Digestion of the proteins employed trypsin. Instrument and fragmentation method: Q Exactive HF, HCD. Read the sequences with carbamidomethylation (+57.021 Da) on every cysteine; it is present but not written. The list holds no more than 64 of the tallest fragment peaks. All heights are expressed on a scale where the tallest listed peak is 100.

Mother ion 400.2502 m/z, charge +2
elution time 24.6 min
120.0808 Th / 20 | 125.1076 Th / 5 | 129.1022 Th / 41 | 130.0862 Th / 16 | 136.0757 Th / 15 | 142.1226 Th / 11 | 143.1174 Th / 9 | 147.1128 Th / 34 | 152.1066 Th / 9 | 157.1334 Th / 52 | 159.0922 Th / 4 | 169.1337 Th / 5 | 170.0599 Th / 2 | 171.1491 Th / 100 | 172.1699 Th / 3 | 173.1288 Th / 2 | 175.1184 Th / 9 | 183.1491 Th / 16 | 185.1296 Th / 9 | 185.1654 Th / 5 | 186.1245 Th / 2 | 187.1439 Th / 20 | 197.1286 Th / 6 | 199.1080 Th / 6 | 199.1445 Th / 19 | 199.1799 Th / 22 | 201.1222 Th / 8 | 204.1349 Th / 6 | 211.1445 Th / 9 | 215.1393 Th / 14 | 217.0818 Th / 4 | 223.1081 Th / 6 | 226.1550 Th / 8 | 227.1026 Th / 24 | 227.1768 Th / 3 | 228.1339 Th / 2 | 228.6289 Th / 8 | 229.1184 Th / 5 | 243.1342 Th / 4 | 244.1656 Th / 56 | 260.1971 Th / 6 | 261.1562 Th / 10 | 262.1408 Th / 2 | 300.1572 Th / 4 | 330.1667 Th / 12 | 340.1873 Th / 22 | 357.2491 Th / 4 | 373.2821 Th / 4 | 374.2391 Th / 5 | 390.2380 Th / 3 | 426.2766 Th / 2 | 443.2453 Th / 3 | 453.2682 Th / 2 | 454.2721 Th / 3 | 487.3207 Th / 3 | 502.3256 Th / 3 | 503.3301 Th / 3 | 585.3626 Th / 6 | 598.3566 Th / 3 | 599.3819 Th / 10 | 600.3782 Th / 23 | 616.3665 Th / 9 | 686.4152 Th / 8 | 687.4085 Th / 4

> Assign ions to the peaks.
147.1128 -> y1 +K, 244.1656 -> y2 +P, 357.2491 -> y3 +L, 585.3626 -> y5 +DI, 686.4152 -> y6 +T, 215.1393 -> b2 +LT, 330.1667 -> b3 +D, 443.2453 -> b4 +I, 129.1022 -> y1-H2O, 130.0862 -> y1-NH3, 226.1550 -> y2-H2O, 197.1286 -> b2-H2O, 187.1439 -> a2

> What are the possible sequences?
LTDILPK
Estimated probability: 98%
Also possible: none in contention

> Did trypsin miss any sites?
Missed sites: 0.

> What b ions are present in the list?
b2, b3 and b4.

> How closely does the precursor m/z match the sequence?
Compared with the calculated m/z (400.2498), the error amounts to +0.9 ppm.